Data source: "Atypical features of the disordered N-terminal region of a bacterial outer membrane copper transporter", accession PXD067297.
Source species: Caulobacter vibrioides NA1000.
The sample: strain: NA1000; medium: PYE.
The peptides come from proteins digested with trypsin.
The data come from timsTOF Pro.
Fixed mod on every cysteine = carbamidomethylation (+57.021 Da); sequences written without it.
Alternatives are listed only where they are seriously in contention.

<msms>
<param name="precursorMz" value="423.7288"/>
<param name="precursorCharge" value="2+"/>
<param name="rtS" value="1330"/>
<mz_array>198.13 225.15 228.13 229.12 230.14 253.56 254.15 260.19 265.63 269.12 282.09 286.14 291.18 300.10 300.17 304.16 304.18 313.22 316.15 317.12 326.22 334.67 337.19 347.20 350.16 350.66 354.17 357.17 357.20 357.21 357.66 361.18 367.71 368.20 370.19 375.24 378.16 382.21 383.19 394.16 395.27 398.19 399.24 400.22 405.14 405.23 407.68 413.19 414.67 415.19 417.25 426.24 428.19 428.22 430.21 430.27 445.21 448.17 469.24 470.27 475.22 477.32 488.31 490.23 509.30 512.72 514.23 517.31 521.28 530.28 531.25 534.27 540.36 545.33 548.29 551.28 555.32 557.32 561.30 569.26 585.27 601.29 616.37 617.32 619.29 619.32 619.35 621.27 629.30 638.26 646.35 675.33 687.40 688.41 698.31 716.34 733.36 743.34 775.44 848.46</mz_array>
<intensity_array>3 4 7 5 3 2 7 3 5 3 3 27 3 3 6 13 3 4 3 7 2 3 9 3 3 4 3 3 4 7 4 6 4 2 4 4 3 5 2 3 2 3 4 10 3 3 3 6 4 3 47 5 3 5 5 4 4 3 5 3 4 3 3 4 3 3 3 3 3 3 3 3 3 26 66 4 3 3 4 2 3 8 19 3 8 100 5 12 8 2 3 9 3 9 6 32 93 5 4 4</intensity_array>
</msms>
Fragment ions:
- y2, 304.16
- y3, 417.25
- y4, 548.29
- y5, 619.32
- y6, 733.36
- b2, 228.13
- b4, 430.21
- y3-H2O, 399.24
- y3-NH3, 400.22
- y4-H2O, 530.28
- y4-NH3, 531.25
- y6-NH3, 716.34
- b4-NH3, 413.19
Potential peptides:
1. LNAMLER, 99%
Mods: none | Matched intensity: 49% | Protein: Ribonuclease D (CCNA_03717, A0A0H3CFR3) | Species: Caulobacter vibrioides | Neutral mass: 845.443 Da | Stretches of unproven order: E6-R7